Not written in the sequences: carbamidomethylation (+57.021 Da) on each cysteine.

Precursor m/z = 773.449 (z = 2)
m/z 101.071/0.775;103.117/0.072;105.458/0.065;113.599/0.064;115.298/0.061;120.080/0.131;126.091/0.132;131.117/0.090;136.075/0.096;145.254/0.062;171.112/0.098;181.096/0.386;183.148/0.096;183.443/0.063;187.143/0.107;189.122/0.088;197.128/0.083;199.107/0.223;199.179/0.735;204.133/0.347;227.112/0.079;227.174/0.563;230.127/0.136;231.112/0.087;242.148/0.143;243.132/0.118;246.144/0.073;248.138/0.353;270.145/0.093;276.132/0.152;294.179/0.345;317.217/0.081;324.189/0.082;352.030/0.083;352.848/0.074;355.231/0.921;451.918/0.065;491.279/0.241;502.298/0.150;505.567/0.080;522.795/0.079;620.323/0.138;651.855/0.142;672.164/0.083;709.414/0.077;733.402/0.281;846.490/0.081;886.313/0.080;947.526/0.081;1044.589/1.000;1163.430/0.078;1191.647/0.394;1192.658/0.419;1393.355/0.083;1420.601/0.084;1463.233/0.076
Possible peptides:
  LLQFPTLIESSLGK	99%
Mods: none
Molecular formula: C72H120N16O21
Monoisotopic mass: 1544.8814 Da
Backbone bonds with an ion: 10 of 13
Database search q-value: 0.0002
Interpreted peaks:
101.071 → immonium Q
120.080 → immonium F
171.112 → int. LG
181.096 → int. PT-H2O
199.107 → int. PT
199.179 → a2+
204.133 → y2+
227.174 → b2+
242.148 → int. LQ
243.132 → int. IE
248.138 → int. QF-CO
276.132 → int. QF
317.217 → y3+
355.231 → b3+
491.279 → y5+
502.298 → b4+
522.795 → y10++
620.323 → y6+
651.855 → y12-NH3++
733.402 → y7+
846.490 → y8+
947.526 → y9+
1044.589 → y10+
1191.647 → y11+
1192.658 → y11+ isotope

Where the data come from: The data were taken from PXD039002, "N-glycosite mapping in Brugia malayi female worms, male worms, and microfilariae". The sample under study is from Brugia malayi. Peptides were generated by digestion with trypsin. The mass spectrometer used was Q Exactive, with HCD as the fragmentation method.